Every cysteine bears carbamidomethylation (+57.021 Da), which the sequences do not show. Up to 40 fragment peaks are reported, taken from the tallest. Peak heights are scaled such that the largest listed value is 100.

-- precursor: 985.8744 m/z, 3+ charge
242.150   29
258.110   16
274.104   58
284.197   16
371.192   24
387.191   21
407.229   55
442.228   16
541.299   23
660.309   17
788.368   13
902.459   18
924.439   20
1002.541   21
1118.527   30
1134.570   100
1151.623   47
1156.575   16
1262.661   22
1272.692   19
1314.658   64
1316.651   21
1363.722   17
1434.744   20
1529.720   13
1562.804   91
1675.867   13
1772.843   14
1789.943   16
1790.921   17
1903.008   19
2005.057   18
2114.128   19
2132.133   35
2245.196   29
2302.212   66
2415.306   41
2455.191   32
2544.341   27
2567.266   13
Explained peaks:
y3: 407.229
y8: 924.439
y10: 1134.570
y11: 1262.661
y12: 1363.722
y13: 1434.744
y15: 1562.804
y16: 1675.867
y17: 1789.943
y18: 1903.008
y19^2+: 1002.541
y20: 2132.133
y21: 2245.196
y22: 2302.212
y22^2+: 1151.623
y23: 2415.306
y24: 2544.341
y24^2+: 1272.692
b3: 284.197
b5: 541.299
y20-18: 2114.128
int LQ: 242.150
int QE: 258.110
int LQE: 371.192
int ALQE: 442.228
Peptide matches:
#1 VALQELGIQTLNIGAATKPITATEDPYK	0.99
Mods: none; Molecular formula: C132H219N33O43; Calculated mass: 2954.5965 Da; Matched intensity: 69%; Organism: Verticillium dahliae; Residues the ladder does not order: V1-L3, G14-A15, P19-I20, T21-D25, P26-K28

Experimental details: The sample was sourced from Verticillium dahliae JR2. Mycelium grown 72 h in potato dextrose medium; lysate GFP-Trap pull-down, glycine elution, chloroform-methanol precipitation, RapiGest, trypsin digestion, StageTip cleanup; nanoLC on PepMap C18 50 cm column, Q Exactive HF, HCD, label-free quantification. Conditions of this sample: strain: JR2; material: mycelium; medium: potato dextrose medium; time: 72 h growth; extract: GFP-Trap affinity pull-down. Digestion enzyme: trypsin. The data come from Q Exactive HF. Where isotope peaks gave a fragment's charge, it was converted to its singly charged m/z.